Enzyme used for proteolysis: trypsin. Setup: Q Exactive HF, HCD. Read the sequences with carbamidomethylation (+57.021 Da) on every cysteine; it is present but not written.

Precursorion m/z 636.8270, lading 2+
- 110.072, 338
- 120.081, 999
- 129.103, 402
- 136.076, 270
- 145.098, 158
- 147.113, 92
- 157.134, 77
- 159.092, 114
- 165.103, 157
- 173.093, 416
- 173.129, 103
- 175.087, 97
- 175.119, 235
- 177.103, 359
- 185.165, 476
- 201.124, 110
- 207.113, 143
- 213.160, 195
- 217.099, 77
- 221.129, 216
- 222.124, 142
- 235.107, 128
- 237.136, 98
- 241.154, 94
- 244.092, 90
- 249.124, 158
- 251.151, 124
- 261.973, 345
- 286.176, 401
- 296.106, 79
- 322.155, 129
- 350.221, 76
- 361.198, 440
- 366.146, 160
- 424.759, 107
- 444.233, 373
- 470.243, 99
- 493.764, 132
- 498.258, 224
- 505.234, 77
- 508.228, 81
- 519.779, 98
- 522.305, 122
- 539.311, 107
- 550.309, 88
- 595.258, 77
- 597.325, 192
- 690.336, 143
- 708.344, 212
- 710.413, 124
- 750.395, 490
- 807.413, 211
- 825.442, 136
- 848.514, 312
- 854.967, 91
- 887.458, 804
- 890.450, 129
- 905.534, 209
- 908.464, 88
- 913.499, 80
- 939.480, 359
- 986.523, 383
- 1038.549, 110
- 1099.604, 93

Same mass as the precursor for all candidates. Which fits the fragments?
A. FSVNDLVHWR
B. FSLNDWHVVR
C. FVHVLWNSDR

Result: A, FSVNDLVHWR.

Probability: 99%
Peak identities: 110.07: Imm-H, 120.08: Imm-F, 159.09: Imm-W, 175.12: y(1), 207.11: a(2), 217.10: b(2)-H2O, 235.11: b(2), 350.22: internal LVH, 361.20: y(2), 470.24: y(7)++, 498.26: y(3), 519.78: y(8)++, 597.33: y(4), 710.41: y(5), 825.44: y(6), 939.48: y(7), 1038.55: y(8)
Probably mixed in: TAIVHLFEWR (2+), giving 173.09: b(2), 286.18: b(3), 522.31: b(5), 750.40: y(5), 887.46: y(6), 986.52: y(7), 1099.60: y(8)